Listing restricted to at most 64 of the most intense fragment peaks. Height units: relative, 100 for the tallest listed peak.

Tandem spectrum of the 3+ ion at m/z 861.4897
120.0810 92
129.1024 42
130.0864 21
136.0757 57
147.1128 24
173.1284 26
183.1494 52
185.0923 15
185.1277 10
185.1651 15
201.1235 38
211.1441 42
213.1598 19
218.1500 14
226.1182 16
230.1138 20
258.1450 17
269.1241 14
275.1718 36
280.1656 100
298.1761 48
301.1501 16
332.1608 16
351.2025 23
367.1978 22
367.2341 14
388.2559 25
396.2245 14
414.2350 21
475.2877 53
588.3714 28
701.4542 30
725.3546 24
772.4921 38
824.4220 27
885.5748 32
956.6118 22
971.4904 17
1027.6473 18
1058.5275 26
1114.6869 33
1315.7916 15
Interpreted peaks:
147.1128  y1 +K
218.1500  y2 +A
275.1718  y3 +G
388.2559  y4 +L
475.2877  y5 +S
588.3714  y6 +L
701.4542  y7 +I
772.4921  y8 +A
885.5748  y9 +L
956.6118  y10 +A
1027.6473  y11 +A
1114.6869  y12 +S
269.1241  b2 +[+57.0215]-NP
725.3546  b6
824.4220  b7 +V
971.4904  b8 +F
1058.5275  b9 +S
129.1024  y1-18
130.0864  y1-17
201.1235  y2-17
258.1450  y3-17
183.1494  internal PL-28
185.0923  internal SP
185.1277  internal AL
211.1441  internal PL
230.1138  internal SAA
280.1656  internal SPL-18
298.1761  internal SPL
332.1608  internal FSP
120.0810  imm(F)
Plausible peptides:
#1 [+57.0215]-NPDKNVVFSPLSISAALAILSLGAK (moderate, 70%)
#2 something unlisted (very weak, 30%)
Measured neutral mass: 2581.447 Da

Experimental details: organism=Rattus norvegicus. Experimental condition: method: nanoLC-MS/MS, data-dependent acquisition, label-free. The proteins were cleaved with trypsin.